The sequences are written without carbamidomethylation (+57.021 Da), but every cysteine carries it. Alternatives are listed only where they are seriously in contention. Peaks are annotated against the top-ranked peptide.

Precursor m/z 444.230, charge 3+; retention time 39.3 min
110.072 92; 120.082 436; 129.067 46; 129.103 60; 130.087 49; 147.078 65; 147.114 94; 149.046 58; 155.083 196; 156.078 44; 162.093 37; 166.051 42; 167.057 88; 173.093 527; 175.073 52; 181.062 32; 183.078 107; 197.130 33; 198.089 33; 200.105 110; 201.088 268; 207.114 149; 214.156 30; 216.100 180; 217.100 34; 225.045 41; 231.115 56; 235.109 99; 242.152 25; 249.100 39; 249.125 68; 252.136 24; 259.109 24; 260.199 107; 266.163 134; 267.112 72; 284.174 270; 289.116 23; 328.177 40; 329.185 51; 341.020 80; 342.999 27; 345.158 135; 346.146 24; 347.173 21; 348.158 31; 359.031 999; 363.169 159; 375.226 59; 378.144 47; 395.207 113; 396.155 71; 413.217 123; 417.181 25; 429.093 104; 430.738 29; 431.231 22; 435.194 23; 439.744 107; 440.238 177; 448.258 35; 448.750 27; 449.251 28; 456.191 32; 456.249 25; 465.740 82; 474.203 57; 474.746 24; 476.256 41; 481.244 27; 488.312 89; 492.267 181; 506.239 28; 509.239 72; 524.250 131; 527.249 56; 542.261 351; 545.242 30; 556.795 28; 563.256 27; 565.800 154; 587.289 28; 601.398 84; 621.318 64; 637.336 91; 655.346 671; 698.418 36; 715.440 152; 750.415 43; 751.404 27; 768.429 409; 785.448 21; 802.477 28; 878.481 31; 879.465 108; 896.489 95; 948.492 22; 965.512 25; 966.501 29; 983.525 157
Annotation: 110.072: Imm-H, 120.082: Imm-F, 129.103: y1-H2O, 130.087: y1-NH3, 147.114: y1, 173.093: a2, 183.078: b2-H2O, 198.089: internal SQ-H2O, 201.088: b2, 207.114: y3^2, 214.156: internal QI-CO, 216.100: internal SQ, 217.100: internal FS-H2O, 235.109: internal FS, 242.152: internal QI, 249.100: internal EH-H2O, 266.163: y2-H2O, 267.112: internal EH, 284.174: y2, 328.177: y5^2, 329.185: internal SQI, 345.158: internal FSQ-H2O, 348.158: b3, 363.169: internal FSQ, 378.144: internal EEH-H2O, 395.207: y3-H2O, 396.155: internal EEH, 413.217: y3, 417.181: b4-H2O, 435.194: b4, 439.744: y7-H2O^2, 440.238: y7-NH3^2, 448.750: y7^2, 449.251: y7^2 M+1, 476.256: internal FSQI, 492.267: y8^2, 509.239: internal LEEH, 524.250: y4-H2O, 542.261: y4, 545.242: b5-H2O, 556.795: y9-H2O^2, 563.256: b5, 565.800: y9^2, 621.318: y10-H2O^2, 637.336: y5-H2O, 655.346: y5, 750.415: y6-H2O, 751.404: y6-NH3, 768.429: y6, 878.481: y7-H2O, 879.465: y7-NH3, 896.489: y7, 965.512: y8-H2O, 966.501: y8-NH3, 983.525: y8
Proposed sequence: AQ[Deamidated]FSQILEEHK (98%)
Modifications: deamidation on Q2 | Bond coverage: 9 of 10 | Protein's organism: Homo sapiens | Residues whose order the peaks leave open: A1-Q2

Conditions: The sample was obtained from Homo sapiens. Digestion protease: trypsin. Acquired with HCD fragmentation.